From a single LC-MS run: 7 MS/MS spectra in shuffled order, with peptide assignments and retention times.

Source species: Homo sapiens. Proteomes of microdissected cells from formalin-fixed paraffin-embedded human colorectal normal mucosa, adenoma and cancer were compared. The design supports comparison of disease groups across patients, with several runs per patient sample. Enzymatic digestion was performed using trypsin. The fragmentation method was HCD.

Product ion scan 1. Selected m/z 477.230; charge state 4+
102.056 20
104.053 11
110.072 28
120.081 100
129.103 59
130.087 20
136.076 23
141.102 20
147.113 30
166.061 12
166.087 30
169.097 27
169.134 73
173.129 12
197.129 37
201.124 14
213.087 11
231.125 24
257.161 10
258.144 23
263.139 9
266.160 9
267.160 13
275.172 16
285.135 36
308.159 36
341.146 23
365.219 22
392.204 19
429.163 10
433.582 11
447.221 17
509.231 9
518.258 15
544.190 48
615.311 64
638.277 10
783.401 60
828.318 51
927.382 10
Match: FHPDTDDVPVPAPAGDQK
ID confidence: 99%
Peak assignments: immonium H 110.072, immonium F 120.081, y1-H2O 129.103, y1-NH3 130.087, internal PA-CO 141.102, y1 147.113, internal PA 169.097, internal VP-CO 169.134, internal VP 197.129, internal PD 213.087, y2-H2O 257.161, y2-NH3 258.144, y2 275.172, b2 285.135, y6++ 308.159, internal PAGD 341.146, internal PVPA 365.219, y8++ 392.204, internal PDTD 429.163, y4 447.221, y5 518.258, internal PDTDD 544.190, y6 615.311, y8 783.401, b7 828.318, b8 927.382
RT (min): 100.1

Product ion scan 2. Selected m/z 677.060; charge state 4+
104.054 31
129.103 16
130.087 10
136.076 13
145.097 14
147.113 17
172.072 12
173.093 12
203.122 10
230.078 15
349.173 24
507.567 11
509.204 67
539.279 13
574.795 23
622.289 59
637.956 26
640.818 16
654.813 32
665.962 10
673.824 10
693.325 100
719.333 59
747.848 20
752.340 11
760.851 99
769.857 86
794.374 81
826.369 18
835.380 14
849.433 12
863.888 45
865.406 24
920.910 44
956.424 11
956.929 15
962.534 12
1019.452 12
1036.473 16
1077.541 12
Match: DNNLVRHLDAC[Carbamidomethyl]ETMGNATAIC[Carbamidomethyl]SDK
ID confidence: 99%
Peak assignments: immonium M 104.054, y1-H2O 129.103, y1-NH3 130.087, internal AT-CO 145.097, y1 147.113, internal GN 172.072, internal AT 173.093, b2 230.078, y3 349.173, y4 509.204, b9++ 539.279, b10++ 574.795, y5 622.289, b17+++ 637.956, b11++ 654.813, y6 693.325, b12++ 719.333, b13-H2O++ 760.851, b13++ 769.857, y7 794.374, b14-H2O++ 826.369, b14++ 835.380, b7 849.433, b15++ 863.888, y8 865.406, b16++ 920.910, b17++ 956.424, b17++ isotope 956.929, y10-NH3 1019.452, y10 1036.473, b9 1077.541
RT (min): 121.7

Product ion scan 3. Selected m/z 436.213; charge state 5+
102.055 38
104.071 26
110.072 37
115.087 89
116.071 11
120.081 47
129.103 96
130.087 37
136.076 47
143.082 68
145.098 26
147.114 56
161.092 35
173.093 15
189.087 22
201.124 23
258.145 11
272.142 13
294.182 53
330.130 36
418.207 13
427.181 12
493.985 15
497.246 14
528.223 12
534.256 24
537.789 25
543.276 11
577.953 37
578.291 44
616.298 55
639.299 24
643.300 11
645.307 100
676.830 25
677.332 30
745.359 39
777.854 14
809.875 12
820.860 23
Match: AATSDLEHYDKTRHEEFK
ID confidence: 99%
Peak assignments: immonium E 102.055, immonium H 110.072, a2 115.087, immonium F 120.081, y1-H2O 129.103, y1-NH3 130.087, immonium Y 136.076, b2 143.082, internal AT-CO 145.098, y1 147.114, internal TS-CO 161.092, internal AT 173.093, internal TS 189.087, y2 294.182, y11+++ 497.246, y4-H2O 534.256, y8++ 537.789, y13+++ 577.953, y13+++ isotope 578.291, y14+++ 616.298, y15+++ 645.307, y10++ 676.830, y10++ isotope 677.332, y11++ 745.359, y12++ 809.875
RT (min): 62.6

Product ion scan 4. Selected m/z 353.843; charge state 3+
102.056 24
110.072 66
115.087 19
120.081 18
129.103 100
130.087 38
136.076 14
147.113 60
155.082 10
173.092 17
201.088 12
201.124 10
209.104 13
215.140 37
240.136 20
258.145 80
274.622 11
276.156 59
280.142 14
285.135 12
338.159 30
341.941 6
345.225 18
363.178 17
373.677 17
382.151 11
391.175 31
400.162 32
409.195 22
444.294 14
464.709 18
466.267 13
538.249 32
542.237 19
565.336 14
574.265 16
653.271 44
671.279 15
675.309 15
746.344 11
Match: LEAAHFDEK
ID confidence: 99%
Peak assignments: immonium E 102.056, immonium H 110.072, immonium F 120.081, y1-H2O 129.103, y1-NH3 130.087, y1 147.113, internal EA-CO 173.092, internal EA 201.088, internal AH 209.104, a2 215.140, y2-H2O 258.145, y2 276.156, internal AAH 280.142, internal HF 285.135, y5++ 338.159, y6++ 373.677, y3 391.175, internal HFD 400.162, y7++ 409.195, y8-H2O++ 464.709, y4 538.249, y5 675.309, y6 746.344
RT (min): 50.4

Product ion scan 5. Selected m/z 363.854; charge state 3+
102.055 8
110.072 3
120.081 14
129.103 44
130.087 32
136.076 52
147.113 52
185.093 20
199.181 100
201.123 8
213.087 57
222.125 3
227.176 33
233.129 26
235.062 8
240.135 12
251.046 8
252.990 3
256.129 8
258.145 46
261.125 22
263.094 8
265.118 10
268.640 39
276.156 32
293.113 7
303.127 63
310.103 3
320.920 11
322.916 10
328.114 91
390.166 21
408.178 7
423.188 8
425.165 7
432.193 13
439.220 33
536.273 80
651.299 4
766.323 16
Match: LLPDDPYEK
ID confidence: 99%
Peak assignments: immonium E 102.055, y1-H2O 129.103, y1-NH3 130.087, immonium Y 136.076, y1 147.113, internal PD-CO 185.093, a2 199.181, internal PD 213.087, b2 227.176, internal PY-CO 233.129, y2-H2O 258.145, internal PY 261.125, internal YE-CO 265.118, y4++ 268.640, y2 276.156, internal YE 293.113, internal PDD 328.114, internal PYE 390.166, y7-H2O++ 423.188, internal PDDP 425.165, y7++ 432.193, y3 439.220, y4 536.273, y5 651.299, y6 766.323
RT (min): 86.5

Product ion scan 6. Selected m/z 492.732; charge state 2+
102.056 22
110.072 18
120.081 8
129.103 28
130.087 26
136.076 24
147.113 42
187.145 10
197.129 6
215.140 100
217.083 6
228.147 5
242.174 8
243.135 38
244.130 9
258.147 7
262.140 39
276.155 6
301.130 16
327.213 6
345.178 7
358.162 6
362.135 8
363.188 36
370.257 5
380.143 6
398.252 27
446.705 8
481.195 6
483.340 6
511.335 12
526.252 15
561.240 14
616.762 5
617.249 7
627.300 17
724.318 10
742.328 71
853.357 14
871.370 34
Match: LEDTYTN[Deamidated]K
ID confidence: 99%
Peak assignments: immonium E 102.056, y1-H2O 129.103, y1-NH3 130.087, immonium Y 136.076, y1 147.113, a2 215.140, internal DT 217.083, b2 243.135, y2-H2O 244.130, y2 262.140, y3-H2O 345.178, b3 358.162, y3 363.188, internal DTYT 481.195, y4 526.252, y5 627.300, y6-H2O 724.318, y6 742.328, y7-H2O 853.357, y7 871.370
RT (min): 38.2

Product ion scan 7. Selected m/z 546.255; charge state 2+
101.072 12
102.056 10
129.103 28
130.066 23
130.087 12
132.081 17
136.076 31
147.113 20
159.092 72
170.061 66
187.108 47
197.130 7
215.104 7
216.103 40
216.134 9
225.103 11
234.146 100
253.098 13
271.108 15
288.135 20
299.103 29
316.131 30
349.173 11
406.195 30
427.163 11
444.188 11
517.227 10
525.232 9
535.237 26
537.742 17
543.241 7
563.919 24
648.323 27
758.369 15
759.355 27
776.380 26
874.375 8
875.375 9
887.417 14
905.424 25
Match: WEQIEGN[Deamidated]SK
ID confidence: 99%
Peak assignments: immonium Q 101.072, immonium E 102.056, y1-H2O 129.103, y1-NH3 130.087, y1 147.113, immonium W 159.092, y2-H2O 216.134, y2 234.146, a2 288.135, b2 316.131, y3 349.173, y4 406.195, b3-NH3 427.163, b3 444.188, y5-H2O 517.227, y5 535.237, parent-NH3++ 537.742, y6 648.323, y7-H2O 758.369, y7-NH3 759.355, y7 776.380, y8-H2O 887.417, y8 905.424
RT (min): 57.3